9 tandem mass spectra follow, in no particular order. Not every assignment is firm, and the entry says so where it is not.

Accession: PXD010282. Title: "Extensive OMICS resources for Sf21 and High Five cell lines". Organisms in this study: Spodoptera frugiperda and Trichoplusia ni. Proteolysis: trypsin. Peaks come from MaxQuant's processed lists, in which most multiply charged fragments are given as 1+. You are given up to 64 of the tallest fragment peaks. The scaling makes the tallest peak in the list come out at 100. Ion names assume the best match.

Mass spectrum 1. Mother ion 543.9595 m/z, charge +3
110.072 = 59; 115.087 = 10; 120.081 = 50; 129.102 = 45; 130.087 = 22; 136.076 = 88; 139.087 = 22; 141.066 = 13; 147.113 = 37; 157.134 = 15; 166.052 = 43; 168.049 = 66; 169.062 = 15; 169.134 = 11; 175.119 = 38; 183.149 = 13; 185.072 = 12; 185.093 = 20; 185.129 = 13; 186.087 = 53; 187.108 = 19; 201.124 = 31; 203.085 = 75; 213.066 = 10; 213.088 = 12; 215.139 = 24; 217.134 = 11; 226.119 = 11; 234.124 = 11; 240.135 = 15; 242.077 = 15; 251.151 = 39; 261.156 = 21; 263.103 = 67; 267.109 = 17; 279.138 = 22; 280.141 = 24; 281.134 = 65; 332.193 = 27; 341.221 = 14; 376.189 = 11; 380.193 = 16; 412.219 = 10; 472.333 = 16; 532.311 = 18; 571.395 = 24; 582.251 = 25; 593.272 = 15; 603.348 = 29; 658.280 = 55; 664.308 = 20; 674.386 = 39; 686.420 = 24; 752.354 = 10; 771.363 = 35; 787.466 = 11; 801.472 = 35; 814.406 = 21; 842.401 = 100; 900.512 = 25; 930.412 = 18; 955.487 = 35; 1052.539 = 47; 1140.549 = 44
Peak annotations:
147.113,y1
261.156,y2
332.193,y3
532.311,y5
603.348,y6
674.386,y7
787.466,y8
658.280,b5
771.363,b6
842.401,b7
955.487,b8
129.102,y1-H2O
130.087,y1-NH3
814.406,a7
Best match: ERQEDLAIAASIANK picked at isotope +1 (almost certain)
Modifications: none | Calculated monoisotopic mass: 1627.8529 Da | Share of listed intensity explained: 27%

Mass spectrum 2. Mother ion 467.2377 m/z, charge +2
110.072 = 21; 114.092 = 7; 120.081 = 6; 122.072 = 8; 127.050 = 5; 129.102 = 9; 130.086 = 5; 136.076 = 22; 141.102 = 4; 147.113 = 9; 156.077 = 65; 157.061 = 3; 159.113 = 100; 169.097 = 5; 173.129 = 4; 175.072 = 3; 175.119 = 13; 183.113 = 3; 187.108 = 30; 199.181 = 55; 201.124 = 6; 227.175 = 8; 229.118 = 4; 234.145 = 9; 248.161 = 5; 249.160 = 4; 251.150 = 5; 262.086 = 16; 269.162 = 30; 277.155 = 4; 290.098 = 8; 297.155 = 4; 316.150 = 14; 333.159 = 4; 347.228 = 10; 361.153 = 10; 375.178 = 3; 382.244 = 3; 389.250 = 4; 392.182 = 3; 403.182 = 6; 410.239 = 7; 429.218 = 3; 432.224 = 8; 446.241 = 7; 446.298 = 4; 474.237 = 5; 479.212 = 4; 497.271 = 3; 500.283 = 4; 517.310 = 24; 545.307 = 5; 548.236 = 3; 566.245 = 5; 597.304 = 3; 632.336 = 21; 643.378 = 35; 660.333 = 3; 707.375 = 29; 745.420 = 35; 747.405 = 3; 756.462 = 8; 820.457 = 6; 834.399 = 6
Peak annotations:
156.077,y1
269.162,y2
432.224,y3
545.307,y4
660.333,y5
834.399,y7
187.108,b2
251.150,y2-H2O
169.097,b2-H2O
159.113,a2
290.098,int(SSD)
316.150,int(SDL)
392.182,int(DLY)
403.182,int(SSDL)
479.212,int(SDLY)
110.072,immonium H
136.076,immonium Y
Best match: VSSDLYLH (almost certain)
Modifications: none | Calculated monoisotopic mass: 932.4603 Da | Share of listed intensity explained: 44%

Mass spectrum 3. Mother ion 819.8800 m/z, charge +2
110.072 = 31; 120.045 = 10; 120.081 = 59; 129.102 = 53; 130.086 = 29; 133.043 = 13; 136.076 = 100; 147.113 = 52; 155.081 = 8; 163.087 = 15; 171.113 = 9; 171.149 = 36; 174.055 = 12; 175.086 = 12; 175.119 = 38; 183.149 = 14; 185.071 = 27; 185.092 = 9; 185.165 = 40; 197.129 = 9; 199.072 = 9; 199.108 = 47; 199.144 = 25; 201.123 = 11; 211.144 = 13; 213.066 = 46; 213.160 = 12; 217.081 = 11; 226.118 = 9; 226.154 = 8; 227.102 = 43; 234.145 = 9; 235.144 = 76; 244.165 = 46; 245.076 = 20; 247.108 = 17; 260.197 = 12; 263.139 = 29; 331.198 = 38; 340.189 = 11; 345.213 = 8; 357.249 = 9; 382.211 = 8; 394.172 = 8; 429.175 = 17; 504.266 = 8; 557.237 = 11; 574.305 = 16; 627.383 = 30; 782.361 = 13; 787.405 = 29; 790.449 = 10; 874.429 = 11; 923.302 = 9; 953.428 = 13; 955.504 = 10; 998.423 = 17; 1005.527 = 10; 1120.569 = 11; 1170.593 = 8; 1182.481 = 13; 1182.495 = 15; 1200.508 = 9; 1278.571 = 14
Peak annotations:
147.113,y1
260.197,y2
504.266,y4
782.361,y6
998.423,y8
1200.508,y9
213.160,b2
129.102,y1-H2O
130.086,y1-NH3
1182.495,y9-H2O
185.165,a2
429.175,int(PEW(+15.99))
136.076,immonium Y
Best match: IVPEW(+15.99)SEYDDEIK (highly likely)
Modifications: oxidation on W5 | Calculated monoisotopic mass: 1637.7461 Da | Share of listed intensity explained: 27%

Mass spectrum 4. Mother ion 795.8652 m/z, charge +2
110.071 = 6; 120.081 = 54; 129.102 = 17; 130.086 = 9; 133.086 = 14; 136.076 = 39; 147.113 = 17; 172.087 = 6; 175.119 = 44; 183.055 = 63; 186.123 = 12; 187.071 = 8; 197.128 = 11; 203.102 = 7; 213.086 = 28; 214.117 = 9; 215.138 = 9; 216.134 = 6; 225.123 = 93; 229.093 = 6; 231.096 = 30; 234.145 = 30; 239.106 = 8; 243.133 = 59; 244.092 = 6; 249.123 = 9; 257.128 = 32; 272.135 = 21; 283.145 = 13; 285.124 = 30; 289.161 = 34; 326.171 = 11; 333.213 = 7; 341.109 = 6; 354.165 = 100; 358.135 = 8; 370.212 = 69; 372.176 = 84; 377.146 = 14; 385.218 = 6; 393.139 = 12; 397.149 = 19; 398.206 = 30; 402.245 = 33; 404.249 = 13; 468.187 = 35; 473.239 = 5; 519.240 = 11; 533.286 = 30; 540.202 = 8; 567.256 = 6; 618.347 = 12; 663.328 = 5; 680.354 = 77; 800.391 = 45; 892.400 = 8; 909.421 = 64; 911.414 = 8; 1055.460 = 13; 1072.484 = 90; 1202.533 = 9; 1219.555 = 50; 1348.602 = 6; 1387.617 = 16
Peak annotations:
175.119,y1
289.161,y2
402.245,y3
533.286,y4
680.354,y5
909.421,y7
1072.484,y8
1219.555,y9
1348.602,y10
243.133,b2
372.176,b3
519.240,b4
272.135,y2-NH3
385.218,y3-NH3
663.328,y5-NH3
892.400,y7-NH3
1055.460,y8-NH3
1202.533,y9-NH3
225.123,b2-H2O
354.165,b3-H2O
215.138,a2
203.102,int(TE-CO)
213.086,int(TE-H2O)
231.096,int(TE)
377.146,int(NDF)
393.139,int(YND)
120.081,immonium F
136.076,immonium Y
Best match: (+27.99)-ITEFYNDFMLNR (highly likely)
Modifications: formylation on the N-terminus | Calculated monoisotopic mass: 1589.7184 Da | Share of listed intensity explained: 63%

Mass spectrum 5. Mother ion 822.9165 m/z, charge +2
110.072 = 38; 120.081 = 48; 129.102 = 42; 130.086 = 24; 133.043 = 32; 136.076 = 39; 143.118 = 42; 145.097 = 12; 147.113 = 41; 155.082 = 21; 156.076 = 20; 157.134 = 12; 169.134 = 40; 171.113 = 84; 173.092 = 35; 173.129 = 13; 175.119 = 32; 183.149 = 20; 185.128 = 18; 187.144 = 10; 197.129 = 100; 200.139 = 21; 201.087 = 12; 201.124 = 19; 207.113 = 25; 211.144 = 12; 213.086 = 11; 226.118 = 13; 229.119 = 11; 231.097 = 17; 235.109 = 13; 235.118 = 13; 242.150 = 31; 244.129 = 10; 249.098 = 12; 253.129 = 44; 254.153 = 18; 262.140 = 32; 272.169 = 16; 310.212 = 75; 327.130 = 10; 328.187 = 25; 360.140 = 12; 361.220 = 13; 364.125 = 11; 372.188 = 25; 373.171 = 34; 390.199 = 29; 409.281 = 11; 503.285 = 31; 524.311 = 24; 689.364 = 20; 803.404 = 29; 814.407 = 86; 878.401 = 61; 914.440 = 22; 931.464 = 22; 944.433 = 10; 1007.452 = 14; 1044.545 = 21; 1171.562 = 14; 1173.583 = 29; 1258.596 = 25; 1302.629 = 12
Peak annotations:
147.113,y1
262.140,y2
390.199,y3
503.285,y4
689.364,y5
803.404,y6
931.464,y7
1044.545,y8
1173.583,y9
1302.629,y10
171.113,b2
242.150,b3
129.102,y1-H2O
130.086,y1-NH3
244.129,y2-H2O
372.188,y3-H2O
373.171,y3-NH3
914.440,y7-NH3
143.118,a2
814.407,precursor-NH3(2+)
360.140,int(TEE)
Best match: VAATEELQNWIQDK (almost certain)
Modifications: none | Calculated monoisotopic mass: 1643.8155 Da | Share of listed intensity explained: 39% | Organism: Spodoptera frugiperda

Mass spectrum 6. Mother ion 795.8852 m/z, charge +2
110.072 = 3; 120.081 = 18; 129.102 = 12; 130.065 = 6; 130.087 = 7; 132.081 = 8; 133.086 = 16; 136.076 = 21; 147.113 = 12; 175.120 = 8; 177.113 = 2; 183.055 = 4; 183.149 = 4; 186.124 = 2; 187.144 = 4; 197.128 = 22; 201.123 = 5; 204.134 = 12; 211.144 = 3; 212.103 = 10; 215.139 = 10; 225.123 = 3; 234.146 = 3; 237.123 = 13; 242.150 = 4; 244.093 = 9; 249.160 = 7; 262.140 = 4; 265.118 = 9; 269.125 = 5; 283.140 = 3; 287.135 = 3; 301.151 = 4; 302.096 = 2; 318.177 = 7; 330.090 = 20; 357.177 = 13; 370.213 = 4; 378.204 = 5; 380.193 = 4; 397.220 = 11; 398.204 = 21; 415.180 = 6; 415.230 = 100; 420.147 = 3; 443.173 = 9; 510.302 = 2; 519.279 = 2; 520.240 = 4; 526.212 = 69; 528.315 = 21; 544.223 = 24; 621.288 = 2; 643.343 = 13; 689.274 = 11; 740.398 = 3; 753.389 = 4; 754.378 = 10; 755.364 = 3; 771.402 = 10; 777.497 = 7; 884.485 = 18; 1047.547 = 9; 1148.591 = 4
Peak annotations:
147.113,y1
204.134,y2
318.177,y3
415.230,y4
528.315,y5
643.343,y6
771.402,y7
884.485,y8
1047.547,y9
1148.591,y10
330.090,b2
443.173,b3
544.223,b4
129.102,y1-H2O
130.087,y1-NH3
186.124,y2-H2O
301.151,y3-NH3
397.220,y4-H2O
398.204,y4-NH3
753.389,y7-H2O
754.378,y7-NH3
526.212,b4-H2O
689.274,b5-H2O
302.096,a2
415.180,a3
183.149,int(LP-CO)
187.144,int(IT-CO)
197.128,int(IT-H2O)
211.144,int(LP)
212.103,int(PN)
215.139,int(IT)
237.123,int(TY-CO)
242.150,int(IQ)
244.093,int(QD)
265.118,int(TY)
269.125,int(PNG)
357.177,int(IQD)
378.204,int(ITY)
520.240,int(YIQD)
136.076,immonium Y
Best match: C(+39.99)WITYIQDLPNGK (more likely than not)

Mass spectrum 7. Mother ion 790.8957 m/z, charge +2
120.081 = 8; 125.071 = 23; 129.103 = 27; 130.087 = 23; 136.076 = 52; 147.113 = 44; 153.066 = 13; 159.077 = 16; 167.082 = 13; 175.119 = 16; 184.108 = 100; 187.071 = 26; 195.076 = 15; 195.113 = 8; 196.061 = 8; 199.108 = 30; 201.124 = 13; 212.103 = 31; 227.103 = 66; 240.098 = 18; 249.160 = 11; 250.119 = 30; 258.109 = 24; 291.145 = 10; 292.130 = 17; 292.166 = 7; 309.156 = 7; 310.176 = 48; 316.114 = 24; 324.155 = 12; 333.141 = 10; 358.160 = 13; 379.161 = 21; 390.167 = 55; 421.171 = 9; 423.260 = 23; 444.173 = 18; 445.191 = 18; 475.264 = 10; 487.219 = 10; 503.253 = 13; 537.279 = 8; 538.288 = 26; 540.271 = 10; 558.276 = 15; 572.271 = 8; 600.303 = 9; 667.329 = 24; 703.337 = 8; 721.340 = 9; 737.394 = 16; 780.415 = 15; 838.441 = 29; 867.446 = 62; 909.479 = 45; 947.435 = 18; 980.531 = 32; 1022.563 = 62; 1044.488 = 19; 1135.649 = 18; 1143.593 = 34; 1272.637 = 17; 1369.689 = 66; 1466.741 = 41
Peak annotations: no ion series assigned
Best match: no peptide assigned

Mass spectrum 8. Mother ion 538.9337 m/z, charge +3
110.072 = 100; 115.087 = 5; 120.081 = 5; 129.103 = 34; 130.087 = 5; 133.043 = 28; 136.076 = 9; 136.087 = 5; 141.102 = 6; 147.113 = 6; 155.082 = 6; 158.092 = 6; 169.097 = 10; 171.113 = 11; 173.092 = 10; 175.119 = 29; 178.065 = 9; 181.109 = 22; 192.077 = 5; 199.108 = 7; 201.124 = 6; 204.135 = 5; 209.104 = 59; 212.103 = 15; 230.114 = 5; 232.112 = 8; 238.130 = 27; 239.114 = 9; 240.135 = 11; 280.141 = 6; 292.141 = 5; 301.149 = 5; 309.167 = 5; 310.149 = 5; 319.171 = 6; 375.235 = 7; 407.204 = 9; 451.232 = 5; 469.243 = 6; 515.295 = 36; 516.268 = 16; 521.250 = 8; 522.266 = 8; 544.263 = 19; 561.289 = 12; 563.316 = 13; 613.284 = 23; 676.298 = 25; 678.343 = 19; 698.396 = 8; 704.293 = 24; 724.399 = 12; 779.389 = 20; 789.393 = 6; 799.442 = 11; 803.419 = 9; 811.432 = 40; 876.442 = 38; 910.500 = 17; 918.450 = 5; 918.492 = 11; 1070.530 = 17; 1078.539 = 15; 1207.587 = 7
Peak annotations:
175.119,y1
375.235,y3
724.399,y6
811.432,y7
910.500,y8
1070.530,y9
1207.587,y10
209.104,b2
407.204,b4
544.263,b5
704.293,b6
158.092,y1-NH3
181.109,a2
516.268,a5
676.298,a6
110.072,immonium H
133.043,immonium C(cam)
136.076,immonium Y
Best match: HAPTHC(+57.02)VSSVYLSR picked at isotope +1 (almost certain)
Modifications: carbamidomethylation on C6 | Calculated monoisotopic mass: 1612.7780 Da | Share of listed intensity explained: 47%

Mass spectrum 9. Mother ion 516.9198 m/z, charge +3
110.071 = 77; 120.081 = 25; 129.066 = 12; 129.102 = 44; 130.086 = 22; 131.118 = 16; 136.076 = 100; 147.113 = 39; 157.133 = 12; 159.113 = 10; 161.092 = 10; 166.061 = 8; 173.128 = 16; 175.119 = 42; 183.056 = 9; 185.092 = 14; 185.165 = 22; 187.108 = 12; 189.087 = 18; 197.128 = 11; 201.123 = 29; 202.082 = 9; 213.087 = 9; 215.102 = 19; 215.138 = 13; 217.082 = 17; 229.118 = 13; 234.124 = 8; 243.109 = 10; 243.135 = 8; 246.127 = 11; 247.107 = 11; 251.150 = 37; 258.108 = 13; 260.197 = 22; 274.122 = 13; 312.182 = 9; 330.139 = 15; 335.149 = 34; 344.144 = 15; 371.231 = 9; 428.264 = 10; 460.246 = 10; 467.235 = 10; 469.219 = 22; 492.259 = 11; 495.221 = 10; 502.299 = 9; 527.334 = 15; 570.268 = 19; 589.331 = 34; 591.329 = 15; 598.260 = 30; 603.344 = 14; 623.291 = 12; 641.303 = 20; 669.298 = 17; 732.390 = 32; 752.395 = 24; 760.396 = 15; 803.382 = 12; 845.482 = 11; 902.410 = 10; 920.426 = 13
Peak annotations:
147.113,y1
260.197,y2
502.299,y4
589.331,y5
752.395,y6
251.150,b2
469.219,b3
598.260,b4
669.298,b5
335.149,b5(2+)
129.102,y1-H2O
130.086,y1-NH3
371.231,y3-NH3
570.268,a4
641.303,a5
202.082,int(SN)
243.109,int(NQ)
330.139,int(SNQ)
110.071,immonium H
136.076,immonium Y
Best match: LHW(+31.99)EAQYSNQIK (highly likely)
Modifications: dioxidation on W3 | Calculated monoisotopic mass: 1547.7369 Da | Share of listed intensity explained: 49% | Organism: Spodoptera frugiperda